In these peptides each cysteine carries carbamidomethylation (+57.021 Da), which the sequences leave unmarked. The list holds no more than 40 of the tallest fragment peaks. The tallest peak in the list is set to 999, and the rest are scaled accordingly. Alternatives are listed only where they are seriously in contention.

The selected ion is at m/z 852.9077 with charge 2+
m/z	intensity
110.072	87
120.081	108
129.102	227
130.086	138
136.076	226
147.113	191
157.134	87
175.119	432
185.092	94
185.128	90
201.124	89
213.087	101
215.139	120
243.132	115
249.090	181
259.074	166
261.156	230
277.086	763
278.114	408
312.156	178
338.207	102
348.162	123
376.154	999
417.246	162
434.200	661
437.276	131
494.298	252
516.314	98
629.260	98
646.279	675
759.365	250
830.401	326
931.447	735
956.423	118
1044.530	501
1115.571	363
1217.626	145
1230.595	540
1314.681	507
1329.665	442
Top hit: M[+15.9949]EVVDAITALPDSGDR, probability 99%
Chemical formula: C70H117N19O28S; Mass error: -1.6 ppm; Intensity explained: 69%; Bond coverage: 11 of 15; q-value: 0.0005; Measured neutral mass: 1703.801 Da; Peptide ends: one end was not made by the enzyme; Order not fixed by the main ion series: M1-E2, P11-D12, S13-D15
Annotation: {"157.134": "internal-AI-CO", "175.119": "y1", "185.128": "internal-AI", "213.087": "b2-CH4SO", "215.139": "internal-IT", "249.090": "a2", "259.074": "b2-H2O", "277.086": "b2", "312.156": "b3-CH4SO", "348.162": "a3", "376.154": "b3", "434.200": "y4", "646.279": "y6", "759.365": "y7", "830.401": "y8", "931.447": "y9", "1044.530": "y10", "1115.571": "y11", "1230.595": "y12", "1329.665": "y13"}

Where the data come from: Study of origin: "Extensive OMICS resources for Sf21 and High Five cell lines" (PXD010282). Organisms in this study: Spodoptera frugiperda and Trichoplusia ni. The sample: strain: Sf21; material: cells; extract: tryptic peptides, high pH reversed-phase prefractionated; method: MaxQuant Andromeda peak list, HCD FTMS. Digestion: trypsin. The software merged each recognised isotope cluster into one peak at charge 1.